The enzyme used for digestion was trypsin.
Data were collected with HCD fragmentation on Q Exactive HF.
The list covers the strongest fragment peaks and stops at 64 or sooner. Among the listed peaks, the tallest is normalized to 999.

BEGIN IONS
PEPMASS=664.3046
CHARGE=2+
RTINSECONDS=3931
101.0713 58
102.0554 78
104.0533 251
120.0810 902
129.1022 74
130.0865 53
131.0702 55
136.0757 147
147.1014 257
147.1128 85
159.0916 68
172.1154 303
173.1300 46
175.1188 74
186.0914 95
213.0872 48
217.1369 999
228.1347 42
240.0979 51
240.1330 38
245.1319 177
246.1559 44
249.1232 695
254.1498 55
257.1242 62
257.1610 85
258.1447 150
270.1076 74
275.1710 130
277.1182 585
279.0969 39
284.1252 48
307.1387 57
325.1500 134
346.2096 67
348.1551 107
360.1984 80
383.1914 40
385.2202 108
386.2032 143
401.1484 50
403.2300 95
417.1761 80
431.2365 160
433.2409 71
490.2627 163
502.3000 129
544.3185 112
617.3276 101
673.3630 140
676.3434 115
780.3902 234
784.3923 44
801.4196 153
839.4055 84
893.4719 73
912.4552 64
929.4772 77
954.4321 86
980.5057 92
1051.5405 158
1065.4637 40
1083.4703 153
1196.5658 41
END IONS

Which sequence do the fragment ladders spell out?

The 2+ precursor ion, m/z 664.3046, has neutral mass 1326.595 Da.

The y ions, taken from the C-terminus, build up from water plus a proton (19.018):
y1 147.1128: +128.0950 = K
y2 275.1710: +128.0582 = Q
y3 346.2096: +71.0386 = A
y4 433.2409: +87.0313 = S
y5 490.2627: +57.0218 = G
y6 676.3434: +186.0807 = W
y7 839.4055: +163.0621 = Y
y8 954.4321: +115.0266 = D
y9 1083.4703: +129.0382 = E
y10 1196.5658: +113.0955 = L/I
Gap between the last y ion and the whole peptide (MH+): 131.04 = M

The assignment is MIEDYWGSAQK, and calculation gives its mass as 1326.591 Da. These steps cannot tell L from I.

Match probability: 99%
Explained peaks: 147.11 (y1), 275.17 (y2), 346.21 (y3), 433.24 (y4), 490.26 (y5), 676.34 (y6), 839.41 (y7), 954.43 (y8), 1083.47 (y9), 1196.57 (y10), 245.13 (b2), 129.10 (y1-H2O), 130.09 (y1-NH3), 257.16 (y2-H2O), 258.14 (y2-NH3), 1065.46 (y9-H2O), 217.14 (a2), 101.07 (imm. Q), 102.06 (imm. E), 104.05 (imm. M), 136.08 (imm. Y), 159.09 (imm. W)
Apparently also in the isolation window: FEASIYDVQQK (2+), giving 277.12 (b2), 348.16 (b3), 403.23 (y3), 502.30 (y4), 617.33 (y5), 780.39 (y6), 893.47 (y7), 980.51 (y8), 1051.54 (y9)